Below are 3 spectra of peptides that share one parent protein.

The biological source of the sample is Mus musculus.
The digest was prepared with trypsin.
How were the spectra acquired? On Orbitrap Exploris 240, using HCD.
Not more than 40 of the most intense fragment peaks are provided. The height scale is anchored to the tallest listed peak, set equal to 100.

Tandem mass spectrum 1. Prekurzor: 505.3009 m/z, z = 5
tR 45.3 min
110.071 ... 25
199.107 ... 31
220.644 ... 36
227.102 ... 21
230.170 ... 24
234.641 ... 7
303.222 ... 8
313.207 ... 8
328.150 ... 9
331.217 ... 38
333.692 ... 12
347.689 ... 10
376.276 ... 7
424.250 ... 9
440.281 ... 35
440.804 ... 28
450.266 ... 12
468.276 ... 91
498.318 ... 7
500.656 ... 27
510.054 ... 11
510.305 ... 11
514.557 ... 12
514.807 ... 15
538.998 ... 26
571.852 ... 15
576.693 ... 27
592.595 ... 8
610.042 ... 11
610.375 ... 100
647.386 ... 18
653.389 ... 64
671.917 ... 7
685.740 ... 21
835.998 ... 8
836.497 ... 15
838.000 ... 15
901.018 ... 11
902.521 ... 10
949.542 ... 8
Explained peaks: 376.276 is y1 | 440.804 is y3++ | 498.318 is y4++ | 571.852 is y5++ | 500.656 is y6+++ | 538.998 is y7+++ | 576.693 is y8+++ | 610.375 is y9+++ | 653.389 is y10+++ | 685.740 is y11+++ | 331.217 is b1 | 468.276 is b2 | 234.641 is b2++ | 347.689 is b4++ | 450.266 is b2-H2O | 303.222 is a1 | 440.281 is a2 | 199.107 is int(PE-CO) | 227.102 is int(PE) | 328.150 is int(PET) | 110.071 is imm. H | 230.170 is whole tag
Best candidate: (tmt)-THPETLDK(tmt)FDK(tmt)FK(tmt) (near certain, 99%)

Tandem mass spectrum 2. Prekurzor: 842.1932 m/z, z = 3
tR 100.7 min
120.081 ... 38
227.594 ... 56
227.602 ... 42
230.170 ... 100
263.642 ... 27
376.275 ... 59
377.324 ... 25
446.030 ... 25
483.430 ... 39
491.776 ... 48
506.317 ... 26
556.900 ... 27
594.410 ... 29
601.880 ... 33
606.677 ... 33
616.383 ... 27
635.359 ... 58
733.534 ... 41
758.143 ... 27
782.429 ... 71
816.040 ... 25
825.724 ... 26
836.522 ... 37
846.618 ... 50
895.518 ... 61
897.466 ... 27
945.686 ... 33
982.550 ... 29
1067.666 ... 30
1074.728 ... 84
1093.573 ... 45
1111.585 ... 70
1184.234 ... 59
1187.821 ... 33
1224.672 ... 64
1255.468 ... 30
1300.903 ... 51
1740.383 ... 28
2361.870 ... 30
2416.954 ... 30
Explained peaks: 376.275 is y1 | 733.534 is y2 | 846.618 is y3 | 945.686 is y4 | 1074.728 is y5 | 1187.821 is y6 | 594.410 is y6++ | 1300.903 is y7 | 506.317 is b2 | 635.359 is b3 | 782.429 is b4 | 895.518 is b5 | 982.550 is b6 | 1111.585 is b7 | 1224.672 is b8 | 1093.573 is b7-H2O | 836.522 is precursor-NH3+++ | 120.081 is imm. F | 230.170 is whole tag
Best candidate: (tmt)-YLEFISEIIIEVLK(tmt)K(tmt) (near certain, 99%)

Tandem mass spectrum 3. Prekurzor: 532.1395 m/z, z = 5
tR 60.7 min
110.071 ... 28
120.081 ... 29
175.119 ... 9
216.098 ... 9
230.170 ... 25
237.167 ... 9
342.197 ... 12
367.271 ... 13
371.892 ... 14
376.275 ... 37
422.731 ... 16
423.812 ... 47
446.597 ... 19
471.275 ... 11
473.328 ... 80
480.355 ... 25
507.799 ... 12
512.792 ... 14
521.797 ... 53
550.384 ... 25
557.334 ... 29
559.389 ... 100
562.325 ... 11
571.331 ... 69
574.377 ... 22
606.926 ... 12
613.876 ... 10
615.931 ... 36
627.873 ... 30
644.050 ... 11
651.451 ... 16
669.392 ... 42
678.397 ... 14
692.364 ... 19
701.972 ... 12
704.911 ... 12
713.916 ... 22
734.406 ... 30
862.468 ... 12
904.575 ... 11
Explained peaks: 376.275 is y1 | 367.271 is y2++ | 423.812 is y3++ | 480.355 is y4++ | 559.389 is y6++ | 615.931 is y7++ | 651.451 is y8++ | 701.972 is y9++ | 471.275 is b4++ | 521.797 is b5++ | 571.331 is b6++ | 627.873 is b7++ | 678.397 is b8++ | 713.916 is b9++ | 550.384 is y6-H2O++ | 606.926 is y7-H2O++ | 512.792 is b5-H2O++ | 562.325 is b6-H2O++ | 669.392 is b8-H2O++ | 704.911 is b9-H2O++ | 110.071 is imm. H | 230.170 is whole tag
Best candidate: (tmt)-K(tmt)HGC(cam)TVLTALGTILK(tmt)K(tmt) (near certain, 99%)

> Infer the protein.
Myoglobin (Mb, P04247).

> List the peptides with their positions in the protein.
THPETLDKFDKFK (36-48), KHGCTVLTALGTILKK (64-79), YLEFISEIIIEVLKK (104-118).

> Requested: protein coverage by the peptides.
44 of 154 residues covered (29%).